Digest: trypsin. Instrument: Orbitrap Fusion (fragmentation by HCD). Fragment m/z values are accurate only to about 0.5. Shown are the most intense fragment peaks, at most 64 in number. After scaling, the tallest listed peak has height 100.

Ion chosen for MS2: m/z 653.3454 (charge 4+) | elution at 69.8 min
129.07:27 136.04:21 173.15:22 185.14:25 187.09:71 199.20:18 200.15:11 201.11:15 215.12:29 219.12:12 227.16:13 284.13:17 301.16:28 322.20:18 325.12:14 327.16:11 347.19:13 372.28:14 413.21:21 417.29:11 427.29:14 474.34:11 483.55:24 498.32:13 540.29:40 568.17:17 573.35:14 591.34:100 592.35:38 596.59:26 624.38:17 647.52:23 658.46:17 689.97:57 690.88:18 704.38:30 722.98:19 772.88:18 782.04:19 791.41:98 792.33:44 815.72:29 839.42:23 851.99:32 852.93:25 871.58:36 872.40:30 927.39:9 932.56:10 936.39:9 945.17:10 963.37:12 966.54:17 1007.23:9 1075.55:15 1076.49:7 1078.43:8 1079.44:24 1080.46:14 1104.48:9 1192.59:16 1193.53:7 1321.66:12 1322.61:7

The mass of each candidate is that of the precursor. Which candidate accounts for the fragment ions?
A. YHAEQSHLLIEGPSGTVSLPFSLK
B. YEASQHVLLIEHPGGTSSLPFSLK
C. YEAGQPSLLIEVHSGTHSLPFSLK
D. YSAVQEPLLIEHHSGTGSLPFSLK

Choose A, YHAEQSHLLIEGPSGTVSLPFSLK.

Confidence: 99%
Assigned peaks: y1-H2O (129.07), imm. Y (136.04), b2 (301.16), y3 (347.19), b7²⁺ (427.29), b9²⁺ (540.29), y5-H2O (573.35), y5 (591.34), y5 isotope (592.35), b12²⁺ (689.97), y6 (704.38), b14-H2O²⁺ (772.88), b14²⁺ (782.04), y7 (791.41), y7 isotope (792.33), b16-H2O²⁺ (851.99), b8 (966.54), b9 (1079.44), b9 isotope (1080.46), b10 (1192.59), b10 isotope (1193.53), b11 (1321.66), b11 isotope (1322.61)